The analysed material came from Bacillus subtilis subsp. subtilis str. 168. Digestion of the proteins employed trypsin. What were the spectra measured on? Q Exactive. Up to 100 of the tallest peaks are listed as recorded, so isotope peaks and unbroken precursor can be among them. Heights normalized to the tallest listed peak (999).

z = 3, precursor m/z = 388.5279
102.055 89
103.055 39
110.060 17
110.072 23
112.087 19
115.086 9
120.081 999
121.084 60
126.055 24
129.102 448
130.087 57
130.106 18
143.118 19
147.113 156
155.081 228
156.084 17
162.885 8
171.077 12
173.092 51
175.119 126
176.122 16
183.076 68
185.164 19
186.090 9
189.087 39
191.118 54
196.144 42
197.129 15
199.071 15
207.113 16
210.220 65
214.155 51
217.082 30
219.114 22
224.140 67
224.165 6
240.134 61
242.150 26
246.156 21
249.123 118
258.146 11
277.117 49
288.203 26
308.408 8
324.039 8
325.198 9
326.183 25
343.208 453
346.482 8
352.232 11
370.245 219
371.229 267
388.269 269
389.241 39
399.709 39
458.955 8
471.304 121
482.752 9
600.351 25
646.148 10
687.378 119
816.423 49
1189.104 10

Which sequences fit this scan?
EAFESEKPAR - near certain, 99%

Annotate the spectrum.
ion	m/z
a1	102.055
immonium R-NH3	112.087
immonium F	120.081
immonium F+i	121.084
a2	173.092
y1	175.119
y1+i	176.122
b2-H2O	183.076
int. ES-CO	189.087
int. AF-CO	191.118
int. ES-H2O	199.071
int. ES	217.082
int. AF	219.114
int. EK-H2O	240.134
y2	246.156
int. FE-CO	249.123
int. EK	258.146
int. FE	277.117
y3-H2O	325.198
y3-NH3	326.183
y3	343.208
y7-H2O^2	399.709
y4	471.304
y5	600.351
y6	687.378
y7	816.423

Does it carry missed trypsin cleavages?
Count: 0.

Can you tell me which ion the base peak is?
The peak at m/z 120.081 is the ion immonium F, which here means the immonium ion of phenylalanine.

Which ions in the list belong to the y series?
y1, y2, y3, y4, y5, y6 and y7.

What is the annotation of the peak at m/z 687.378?
m/z 687.378: y6, the last 6 residues (SEKPAR), charge 1+.